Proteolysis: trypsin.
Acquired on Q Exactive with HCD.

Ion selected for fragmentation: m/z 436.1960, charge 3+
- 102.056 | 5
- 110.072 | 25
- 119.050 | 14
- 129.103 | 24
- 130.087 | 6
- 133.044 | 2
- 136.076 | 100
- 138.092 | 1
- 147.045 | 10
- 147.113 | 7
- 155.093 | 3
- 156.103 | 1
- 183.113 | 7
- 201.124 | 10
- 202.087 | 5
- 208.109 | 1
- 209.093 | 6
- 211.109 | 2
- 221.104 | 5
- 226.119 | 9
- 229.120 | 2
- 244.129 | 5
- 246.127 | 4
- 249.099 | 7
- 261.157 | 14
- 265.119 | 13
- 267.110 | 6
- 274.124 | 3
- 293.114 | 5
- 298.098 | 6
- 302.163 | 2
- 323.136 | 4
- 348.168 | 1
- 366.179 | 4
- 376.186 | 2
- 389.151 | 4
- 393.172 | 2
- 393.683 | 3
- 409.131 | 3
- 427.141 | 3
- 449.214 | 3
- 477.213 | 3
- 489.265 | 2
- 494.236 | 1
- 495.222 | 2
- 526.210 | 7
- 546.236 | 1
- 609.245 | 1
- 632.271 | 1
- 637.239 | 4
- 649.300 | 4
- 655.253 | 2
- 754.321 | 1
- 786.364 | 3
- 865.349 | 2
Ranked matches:
#1 YEVEHC(+57.02)LDNK (0.99)
Formula: C55H83N15O20S
Calculated monoisotopic mass: 1305.5660 Da
Backbone bonds with an ion: 7 of 9
Observed mass: 1305.566 Da
Residues the ladder does not order: Y1-E2, V3-E4
Ion assignments:
  102.056 Imm-E
  110.072 Imm-H
  129.103 y1-H2O
  130.087 y1-NH3
  133.044 Imm-C(cam)
  136.076 Imm-Y
  147.113 y1
  201.124 internal EV-CO
  211.109 internal EV-H2O
  229.120 internal EV
  244.129 y2-NH3
  246.127 internal C(+57.02)L-CO
  249.099 internal EH-H2O
  261.157 y2
  265.119 a2
  267.110 internal EH
  274.124 internal C(+57.02)L
  293.114 b2
  298.098 internal HC(+57.02)
  348.168 internal VEH-H2O
  366.179 internal VEH
  376.186 y3
  389.151 internal C(+57.02)LD
  393.683 y6++
  409.131 internal EHC(+57.02)-H2O
  427.141 internal EHC(+57.02)
  489.265 y4
  495.222 internal EVEH
  526.210 internal VEHC(+57.02)
  632.271 y5-NH3
  649.300 y5
  786.364 y6